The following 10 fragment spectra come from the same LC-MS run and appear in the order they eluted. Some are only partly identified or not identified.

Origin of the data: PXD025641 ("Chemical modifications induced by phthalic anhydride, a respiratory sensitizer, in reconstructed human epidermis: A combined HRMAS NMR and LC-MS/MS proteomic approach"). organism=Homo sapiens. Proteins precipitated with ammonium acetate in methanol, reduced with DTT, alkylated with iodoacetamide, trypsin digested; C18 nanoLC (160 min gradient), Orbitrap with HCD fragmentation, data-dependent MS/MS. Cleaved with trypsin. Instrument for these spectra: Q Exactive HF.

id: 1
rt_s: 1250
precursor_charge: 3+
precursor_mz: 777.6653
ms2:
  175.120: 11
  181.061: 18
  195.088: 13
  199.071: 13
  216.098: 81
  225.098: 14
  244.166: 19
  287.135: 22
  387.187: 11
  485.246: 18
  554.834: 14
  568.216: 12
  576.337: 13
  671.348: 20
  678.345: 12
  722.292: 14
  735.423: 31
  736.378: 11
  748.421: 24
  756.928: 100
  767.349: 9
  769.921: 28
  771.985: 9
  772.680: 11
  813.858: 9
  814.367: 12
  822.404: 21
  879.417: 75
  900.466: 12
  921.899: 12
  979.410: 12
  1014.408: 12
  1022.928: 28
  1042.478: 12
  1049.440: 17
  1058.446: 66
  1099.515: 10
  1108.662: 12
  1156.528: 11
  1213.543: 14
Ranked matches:
#1 SQASDSEGHSENSDTQSVSGHGK | 90%
Ion assignments: 216.098 b2, 1058.446 y21++, 1022.928 y20++, 287.135 b3, 671.348 y7, 485.246 y5, 1049.440 y21-H2O++, 199.071 b2-NH3, 1014.408 y20-NH3++, 921.899 y18++, 979.410 y19++, 771.985 precursor-NH3+++, 813.858 y16++

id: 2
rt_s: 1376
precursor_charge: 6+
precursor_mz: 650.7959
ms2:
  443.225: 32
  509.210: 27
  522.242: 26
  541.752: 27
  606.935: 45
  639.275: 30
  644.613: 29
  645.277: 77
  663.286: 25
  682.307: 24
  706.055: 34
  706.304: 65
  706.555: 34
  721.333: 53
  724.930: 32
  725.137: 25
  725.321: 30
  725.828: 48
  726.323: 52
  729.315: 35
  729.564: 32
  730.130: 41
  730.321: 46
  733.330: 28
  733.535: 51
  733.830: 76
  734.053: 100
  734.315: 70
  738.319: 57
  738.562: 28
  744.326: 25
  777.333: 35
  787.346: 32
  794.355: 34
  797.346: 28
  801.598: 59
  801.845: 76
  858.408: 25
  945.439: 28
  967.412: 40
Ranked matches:
#1 GHPGSSRGGRQGSHYEQSVDSSGHSGSHHSHTTSQER selected as M+2 | 85%
Ion assignments: 645.277 y18+++, 726.323 y13++ M+1, 725.828 y13++, 606.935 y17+++, 967.412 y18++, 794.355 y14++, 945.439 y8, 541.752 y9++, 858.408 y7, 682.307 y12++

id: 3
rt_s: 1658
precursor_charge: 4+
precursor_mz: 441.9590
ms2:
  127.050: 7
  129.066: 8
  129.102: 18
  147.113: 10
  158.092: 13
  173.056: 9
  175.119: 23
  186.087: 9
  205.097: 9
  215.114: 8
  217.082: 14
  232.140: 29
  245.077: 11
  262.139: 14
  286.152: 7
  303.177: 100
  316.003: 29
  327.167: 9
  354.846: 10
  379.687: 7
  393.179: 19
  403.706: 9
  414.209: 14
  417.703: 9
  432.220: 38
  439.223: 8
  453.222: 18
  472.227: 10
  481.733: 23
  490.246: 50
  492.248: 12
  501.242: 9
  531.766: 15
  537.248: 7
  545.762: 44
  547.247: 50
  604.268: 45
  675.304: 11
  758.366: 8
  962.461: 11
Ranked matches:
#1 FGQGVHHAAGQAGN[+0.9840]EAGR | 99%
Ion assignments: 303.177 y3, 547.247 y5, 604.268 y6, 545.762 b11++, 432.220 y4, 232.140 y2, 481.733 b10++, 175.119 y1, 393.179 y8-H2O++, 453.222 b9++, 414.209 y4-H2O, 217.082 int N[+0.9840]E-CO, 158.092 y1-NH3, 675.304 y7, 245.077 int N[+0.9840]E, 962.461 b10, 186.087 int GQ, 417.703 b8++, 205.097 b2, 173.056 int GN[+0.9840], 129.066 int AG, 215.114 y2-NH3, 537.248 b11-NH3++, 286.152 y3-NH3

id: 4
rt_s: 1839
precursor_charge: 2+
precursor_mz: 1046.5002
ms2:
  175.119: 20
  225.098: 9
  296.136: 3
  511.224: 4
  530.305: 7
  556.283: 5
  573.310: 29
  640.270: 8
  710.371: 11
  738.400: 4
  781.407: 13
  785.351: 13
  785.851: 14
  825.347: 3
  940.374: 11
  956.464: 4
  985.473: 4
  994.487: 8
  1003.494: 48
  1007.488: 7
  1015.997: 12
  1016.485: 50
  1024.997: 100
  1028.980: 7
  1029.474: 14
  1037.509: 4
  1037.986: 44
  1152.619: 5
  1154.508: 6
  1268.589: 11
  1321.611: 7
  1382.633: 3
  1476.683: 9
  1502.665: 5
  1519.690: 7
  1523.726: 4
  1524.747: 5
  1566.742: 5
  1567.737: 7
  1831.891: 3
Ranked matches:
#1 HSASQEGQDTIRGHP[+15.9949]GSRR | 35%
#2 HSASQEGQDTIRGH[+15.9949]PGSRR | 5%
Ion assignments (top candidate): 1037.986 precursor-NH3++, 175.119 y1, 940.374 b9, 225.098 b2, 640.270 b6, 1154.508 b11, 511.224 b5, 1037.509 precursor-H2O++, 296.136 b3, 825.347 b8

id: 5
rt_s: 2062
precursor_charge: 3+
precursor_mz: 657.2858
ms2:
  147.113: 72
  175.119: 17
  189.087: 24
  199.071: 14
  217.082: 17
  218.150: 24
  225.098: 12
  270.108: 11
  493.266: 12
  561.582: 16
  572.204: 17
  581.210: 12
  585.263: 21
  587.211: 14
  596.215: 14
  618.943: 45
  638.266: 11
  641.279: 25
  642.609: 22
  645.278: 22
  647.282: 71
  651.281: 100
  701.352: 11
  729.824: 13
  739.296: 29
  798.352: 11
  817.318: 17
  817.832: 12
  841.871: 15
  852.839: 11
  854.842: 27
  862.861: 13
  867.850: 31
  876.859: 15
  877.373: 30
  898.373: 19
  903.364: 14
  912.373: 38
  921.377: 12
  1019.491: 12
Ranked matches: no confident match

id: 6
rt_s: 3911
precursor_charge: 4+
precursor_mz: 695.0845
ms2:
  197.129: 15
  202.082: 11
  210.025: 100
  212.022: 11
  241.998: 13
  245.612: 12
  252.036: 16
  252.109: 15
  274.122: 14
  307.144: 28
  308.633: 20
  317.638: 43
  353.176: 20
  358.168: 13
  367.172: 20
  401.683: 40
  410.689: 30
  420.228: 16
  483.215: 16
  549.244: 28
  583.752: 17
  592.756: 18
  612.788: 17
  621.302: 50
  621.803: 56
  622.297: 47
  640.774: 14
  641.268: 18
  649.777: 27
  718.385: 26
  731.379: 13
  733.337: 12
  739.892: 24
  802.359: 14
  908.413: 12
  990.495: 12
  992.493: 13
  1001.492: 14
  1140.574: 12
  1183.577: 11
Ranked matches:
#1 HSQHGSVSYNSNPVVFKERSDIC[+57.0215]K selected as M+2 | 60%
#2 HSQHGSVSYNSN[+0.9840]PVVFKERSDIC[+57.0215]K selected as M+1 | 30%
Ion assignments (top candidate): 317.638 b6++, 401.683 b8-H2O++, 410.689 b8++, 549.244 b10++, 307.144 y2, 649.777 b12++, 308.633 b6-H2O++, 367.172 b7++, 592.756 b11++, 641.268 b12-NH3++, 583.752 b11-H2O++, 483.215 b9-H2O++, 420.228 y3, 197.129 int PV, 802.359 b8-H2O, 640.774 b12-H2O++, 274.122 b5++, 358.168 b7-H2O++, 733.337 b7, 245.612 b4++, 202.082 int NS

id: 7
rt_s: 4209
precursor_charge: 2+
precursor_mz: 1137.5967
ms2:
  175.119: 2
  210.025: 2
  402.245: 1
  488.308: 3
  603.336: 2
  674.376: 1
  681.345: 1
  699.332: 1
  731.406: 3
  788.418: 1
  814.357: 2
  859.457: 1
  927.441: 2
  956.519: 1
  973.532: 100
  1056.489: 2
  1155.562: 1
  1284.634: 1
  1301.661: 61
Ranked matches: unidentified

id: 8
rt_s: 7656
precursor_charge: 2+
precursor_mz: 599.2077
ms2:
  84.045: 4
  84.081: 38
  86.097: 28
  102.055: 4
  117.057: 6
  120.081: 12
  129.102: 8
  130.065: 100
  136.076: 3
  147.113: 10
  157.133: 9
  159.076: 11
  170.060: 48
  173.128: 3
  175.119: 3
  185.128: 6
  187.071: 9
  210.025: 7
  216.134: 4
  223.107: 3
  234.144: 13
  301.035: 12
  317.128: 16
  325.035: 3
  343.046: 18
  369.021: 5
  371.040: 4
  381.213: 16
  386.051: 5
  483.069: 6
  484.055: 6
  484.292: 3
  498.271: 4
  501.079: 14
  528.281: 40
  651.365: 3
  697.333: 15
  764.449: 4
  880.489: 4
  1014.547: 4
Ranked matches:
#1 DAEDWFFSK with an iron(III) ion in place of three protons (+52.911 Da); the site is not settled | 90%
Ion assignments: 528.281 y4, 84.081 imm(K-NH3), 381.213 y3, 697.333 y5-NH3, 234.144 y2, 120.081 imm(F), 159.076 a2, 147.113 y1, 187.071 b2, 129.102 y1-H2O, 484.055 b4, 369.021 b3, 216.134 y2-H2O

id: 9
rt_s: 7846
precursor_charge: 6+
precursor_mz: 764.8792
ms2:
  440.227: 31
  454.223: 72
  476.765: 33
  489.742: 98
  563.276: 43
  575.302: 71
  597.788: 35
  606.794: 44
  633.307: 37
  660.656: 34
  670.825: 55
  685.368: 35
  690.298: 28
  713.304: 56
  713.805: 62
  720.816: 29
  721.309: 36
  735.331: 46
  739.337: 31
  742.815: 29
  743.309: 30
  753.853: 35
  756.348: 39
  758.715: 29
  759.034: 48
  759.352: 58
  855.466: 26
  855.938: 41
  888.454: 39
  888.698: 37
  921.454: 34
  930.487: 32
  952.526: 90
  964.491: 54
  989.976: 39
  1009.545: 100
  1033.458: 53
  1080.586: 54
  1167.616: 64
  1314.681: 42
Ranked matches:
#1 NFHQYSVEGGKETLTPSELRDLVTQQLPHLMPSNC[+57.0215]GLEEK selected as M+2 | 55%
Ion assignments: 575.302 y5, 964.491 y25+++, 1033.458 y9, 735.331 y6, 756.348 y13++, 739.337 b13++, 758.715 b20+++, 690.298 b5

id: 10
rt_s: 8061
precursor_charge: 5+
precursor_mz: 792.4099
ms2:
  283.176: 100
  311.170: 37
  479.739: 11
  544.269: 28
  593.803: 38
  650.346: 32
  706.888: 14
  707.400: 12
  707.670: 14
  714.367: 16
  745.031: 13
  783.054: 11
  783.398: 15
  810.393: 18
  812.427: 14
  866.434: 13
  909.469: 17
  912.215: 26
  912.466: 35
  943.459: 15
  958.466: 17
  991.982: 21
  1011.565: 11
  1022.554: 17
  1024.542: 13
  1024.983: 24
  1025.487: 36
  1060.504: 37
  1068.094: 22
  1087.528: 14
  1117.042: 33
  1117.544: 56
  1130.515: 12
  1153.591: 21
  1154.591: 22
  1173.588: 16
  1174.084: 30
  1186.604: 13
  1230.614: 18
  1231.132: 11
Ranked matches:
#1 GPGVPFQRGQPFEVLIIASDDGFKAVVGDAQYHHFR selected as M+3 | 90%
Ion assignments: 283.176 a4, 1117.544 y20++ M+1, 1060.504 y19++, 311.170 b4, 1025.487 y18++ M+1, 1117.042 y20++, 1174.084 y21++ M+1, 1024.983 y18++, 958.466 y7, 714.367 int PFQRGQ, 1173.588 y21++, 745.031 y20+++, 1024.542 b10, 866.434 y15++, 1130.515 y9, 479.739 y7++